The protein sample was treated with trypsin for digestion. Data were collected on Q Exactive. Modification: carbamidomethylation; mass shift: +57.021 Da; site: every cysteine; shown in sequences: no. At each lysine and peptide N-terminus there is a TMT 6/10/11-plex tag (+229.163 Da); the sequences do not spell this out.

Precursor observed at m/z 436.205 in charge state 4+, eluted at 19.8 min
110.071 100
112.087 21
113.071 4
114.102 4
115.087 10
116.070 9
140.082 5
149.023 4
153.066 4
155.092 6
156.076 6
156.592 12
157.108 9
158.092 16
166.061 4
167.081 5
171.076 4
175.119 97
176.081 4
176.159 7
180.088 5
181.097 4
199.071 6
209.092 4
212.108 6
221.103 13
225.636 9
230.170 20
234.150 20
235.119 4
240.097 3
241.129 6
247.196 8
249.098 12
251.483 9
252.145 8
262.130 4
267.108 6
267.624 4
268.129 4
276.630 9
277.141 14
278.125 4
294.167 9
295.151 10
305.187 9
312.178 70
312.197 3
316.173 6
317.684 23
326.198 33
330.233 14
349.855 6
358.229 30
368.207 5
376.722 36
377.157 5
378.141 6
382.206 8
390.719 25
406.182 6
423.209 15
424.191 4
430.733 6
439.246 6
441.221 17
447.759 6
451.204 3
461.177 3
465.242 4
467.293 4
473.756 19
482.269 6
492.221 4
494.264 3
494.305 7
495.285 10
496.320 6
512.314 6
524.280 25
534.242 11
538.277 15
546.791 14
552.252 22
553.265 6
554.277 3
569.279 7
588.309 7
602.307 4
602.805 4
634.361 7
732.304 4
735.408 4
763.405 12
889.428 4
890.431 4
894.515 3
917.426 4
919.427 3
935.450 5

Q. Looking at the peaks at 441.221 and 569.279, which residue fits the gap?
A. gap=128.058; residue=glutamine (Q); residue mass=128.059

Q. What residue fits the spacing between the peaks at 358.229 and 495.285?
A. Difference 137.056, in line with histidine (H) (residue mass 137.059).

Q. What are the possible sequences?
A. QHREPS[Phospho]EQEHR
Reliability: very strong, 99%

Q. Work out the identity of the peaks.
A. [(110.07, "imm. H"), (112.09, "imm. R-NH3"), (156.59, "y2 2+"), (157.11, "y1-H2O"), (158.09, "y1-NH3"), (175.12, "y1"), (212.11, "y3-H2O 2+"), (230.17, "cleaved tag"), (249.10, "EH-H2O internal"), (267.11, "EH internal"), (276.63, "y4-NH3 2+"), (294.17, "y2-H2O"), (295.15, "y2-NH3"), (312.18, "y2"), (317.68, "b3-NH3 2+"), (326.20, "b3 2+"), (330.23, "a1"), (358.23, "b1"), (382.21, "b4-NH3 2+"), (390.72, "b4 2+"), (423.21, "y3-H2O"), (424.19, "y3-NH3"), (430.73, "b5-NH3 2+"), (439.25, "b5 2+"), (441.22, "y3"), (467.29, "a2"), (473.76, "b6-H3PO4 2+"), (495.29, "b2"), (538.28, "b7-H3PO4 2+"), (552.25, "y4-NH3"), (569.28, "y4"), (602.31, "b8-H3PO4 2+"), (602.81, "b8-H3PO4 2+ isotope"), (634.36, "b3-NH3"), (763.41, "b4-NH3")]

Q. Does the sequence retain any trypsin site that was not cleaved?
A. 1 (after R3).

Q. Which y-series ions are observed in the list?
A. y1, y2, y3 and y4.

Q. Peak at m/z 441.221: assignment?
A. m/z 441.221 is due to y3, that is, the last 3 residues (EHR), charge 1+.

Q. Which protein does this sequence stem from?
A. Smad nuclear-interacting protein 1 (SNIP1, Q8TAD8), residues 123 to 133.